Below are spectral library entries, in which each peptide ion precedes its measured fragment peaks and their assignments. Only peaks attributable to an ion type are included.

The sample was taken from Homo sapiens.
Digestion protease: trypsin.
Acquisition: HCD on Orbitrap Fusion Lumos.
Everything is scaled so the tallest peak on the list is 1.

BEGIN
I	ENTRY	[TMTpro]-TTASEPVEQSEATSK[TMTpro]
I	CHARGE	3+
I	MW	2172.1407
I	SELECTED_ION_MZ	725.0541
#mass/charge, Relative, ion
794.421, 1.00, b5
639.400, 0.45, y3
538.352, 0.41, y2
990.542, 0.35, b7
710.437, 0.30, y4
451.320, 0.28, y1
1119.584, 0.25, b8
926.512, 0.17, y6
665.379, 0.16, b4
776.411, 0.16, b5-18
578.347, 0.15, b3
326.171, 0.14, internal-EPV
END
Confidence: 99%